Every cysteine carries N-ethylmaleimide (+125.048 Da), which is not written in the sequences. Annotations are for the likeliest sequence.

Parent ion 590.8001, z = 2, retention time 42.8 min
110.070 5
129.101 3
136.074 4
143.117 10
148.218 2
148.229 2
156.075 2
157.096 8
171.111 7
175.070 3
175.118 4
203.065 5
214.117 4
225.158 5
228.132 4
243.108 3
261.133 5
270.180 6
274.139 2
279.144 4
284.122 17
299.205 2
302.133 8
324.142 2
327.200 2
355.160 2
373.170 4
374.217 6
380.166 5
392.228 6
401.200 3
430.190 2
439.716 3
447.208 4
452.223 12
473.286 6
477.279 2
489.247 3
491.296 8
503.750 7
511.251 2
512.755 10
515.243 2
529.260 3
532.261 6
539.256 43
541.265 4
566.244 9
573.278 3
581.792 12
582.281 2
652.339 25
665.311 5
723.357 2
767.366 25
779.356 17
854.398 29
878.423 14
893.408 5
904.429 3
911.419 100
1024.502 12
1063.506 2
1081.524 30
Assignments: [(175.12, "y1 +R"), (452.22, "y4 +GGY"), (539.26, "y5 +S"), (652.34, "y6 +I"), (767.37, "y7 +D"), (854.40, "y8 +S"), (911.42, "y9 +G"), (1024.50, "y10 +L"), (512.76, "y10^2"), (1081.52, "y11 +G"), (541.27, "y11^2"), (157.10, "b2 +VG"), (270.18, "b3 +L"), (327.20, "b4 +G"), (529.26, "b6 +SD"), (893.41, "y9-H2O"), (447.21, "y9-H2O^2"), (503.75, "y10-H2O^2"), (1063.51, "y11-H2O"), (532.26, "y11-H2O^2"), (511.25, "b6-H2O"), (129.10, "a2"), (299.21, "a4"), (581.79, "prec-H2O^2"), (582.28, "prec-NH3^2"), (143.12, "internal-GL-CO"), (171.11, "internal-GL"), (175.07, "internal-SD-CO"), (203.07, "internal-SD"), (228.13, "internal-GLG"), (373.17, "internal-LGSD"), (136.07, "imm(Y)")]
Assignment: VGLGSDISGGYR (prob. 99%)
Molecular formula: C50H81N15O18; Intensity explained: 71%; Backbone bonds with an ion: 9 of 11; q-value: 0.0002; Precursor neutral mass: 1179.586 Da

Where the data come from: The study's record names Yarrowia lipolytica and Rhodotorula toruloides. The sample: strain: IFO0880; material: cells; method: label-free data-dependent acquisition, Orbitrap Fusion Lumos. Cleavage enzyme: trypsin. Tandem mass spectra were obtained by HCD.